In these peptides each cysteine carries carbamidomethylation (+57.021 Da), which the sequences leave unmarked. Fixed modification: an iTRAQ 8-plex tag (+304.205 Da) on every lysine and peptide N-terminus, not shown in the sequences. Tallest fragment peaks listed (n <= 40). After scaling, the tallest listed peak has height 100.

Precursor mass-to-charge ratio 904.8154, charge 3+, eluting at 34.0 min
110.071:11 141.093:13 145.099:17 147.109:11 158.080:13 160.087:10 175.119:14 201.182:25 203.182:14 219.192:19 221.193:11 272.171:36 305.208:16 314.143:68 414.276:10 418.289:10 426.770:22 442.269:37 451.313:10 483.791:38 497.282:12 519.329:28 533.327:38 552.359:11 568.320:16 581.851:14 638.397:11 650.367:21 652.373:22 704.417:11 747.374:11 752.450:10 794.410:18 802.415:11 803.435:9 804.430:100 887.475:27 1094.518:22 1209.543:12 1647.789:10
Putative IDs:
1. KDNVPILDN[+0.9840]GENPEAPQPR	confident, 99%
Modified residues: deamidation on N9; Theoretical neutral mass: 2711.4340 Da; Precursor mass error: -3.5 ppm; Backbone bonds with an ion: 12 of 18; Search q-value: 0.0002; Measured neutral mass: 2711.424 Da; Order not fixed by the main ion series: K1-D2, L7-D8, G10-N12, P13-E14, P16-Q17
Peak labels:
175.119,y1
272.171,y2
426.770,b2(2+)
483.791,b3(2+)
497.282,y4
533.327,b4(2+)
568.320,y5
581.851,b5(2+)
638.397,b6(2+)
752.450,b8(2+)
794.410,y7
1094.518,y10
1209.543,y11
1647.789,y15

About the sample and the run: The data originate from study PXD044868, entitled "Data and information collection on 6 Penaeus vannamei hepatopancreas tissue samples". organism=Penaeus vannamei. Recorded for this sample: material: hepatopancreas; treatment: white spot syndrome virus infection; time: 12 h post infection. Enzyme used for proteolysis: trypsin. The experiment used Q Exactive HF as its mass spectrometer.